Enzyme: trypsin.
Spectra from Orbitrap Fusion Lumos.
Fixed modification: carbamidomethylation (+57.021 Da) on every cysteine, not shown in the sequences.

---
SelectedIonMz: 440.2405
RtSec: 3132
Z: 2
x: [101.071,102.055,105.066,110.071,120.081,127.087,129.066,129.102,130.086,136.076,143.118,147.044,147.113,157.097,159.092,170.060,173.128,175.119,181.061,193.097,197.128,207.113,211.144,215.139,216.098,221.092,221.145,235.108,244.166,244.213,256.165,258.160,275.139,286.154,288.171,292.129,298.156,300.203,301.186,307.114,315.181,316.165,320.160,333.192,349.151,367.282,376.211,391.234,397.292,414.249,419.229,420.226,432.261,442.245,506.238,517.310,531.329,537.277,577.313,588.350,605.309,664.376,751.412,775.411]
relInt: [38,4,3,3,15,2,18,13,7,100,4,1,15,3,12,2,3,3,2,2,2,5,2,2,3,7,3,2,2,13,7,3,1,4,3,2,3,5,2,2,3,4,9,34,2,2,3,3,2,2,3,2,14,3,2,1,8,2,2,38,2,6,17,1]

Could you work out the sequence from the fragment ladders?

A neutral mass of 878.466 Da follows from the precursor at m/z 440.2405 with charge 2+.

Beginning at water plus a proton (19.018), read the y ions from the C-terminus:
y1 147.113: +128.095 = K
y2 333.192: +186.079 = W
y3 432.261: +99.069 = V
y4 531.329: +99.068 = V
y5 588.350: +57.021 = G
y6 751.412: +163.062 = Y
What remains between the final y ion and the whole peptide (MH+)? 128.06 = a gap that may be Q, or A + G (this step gives no order)

b ladder (N-terminus first), start = proton (1.007):
b 129.066: +128.059 = a gap that may be Q, or A + G (this step gives no order)
b 292.129: +163.063 = Y
b 349.151: +57.022 = G

What the steps support is [gap 128.059]YGVVWK; they leave the rest open.

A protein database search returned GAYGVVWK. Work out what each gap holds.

The gap of 128.059 is GA, calculated 128.059.
The whole peptide comes to 878.465 Da, against 878.466 measured.

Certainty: 99%
Labelled peaks:
y1 147.113
y2 333.192
y3 432.261
y4 531.329
y5 588.350
y6 751.412
y6²⁺ 376.211
b2 129.066
b3 292.129
b4 349.151
y1-H2O 129.102
y1-NH3 130.086
y2-H2O 315.181
y2-NH3 316.165
y3-H2O 414.249
a2 101.071
internal GV 157.097
internal YG-CO 193.097
internal AY-CO 207.113
internal YG 221.092
internal AY 235.108
internal GVV 256.165
internal VW-CO 258.160
internal VW 286.154
internal YGV 320.160
internal YGVV 419.229
internal GVVW 442.245
imm. Y 136.076
imm. W 159.092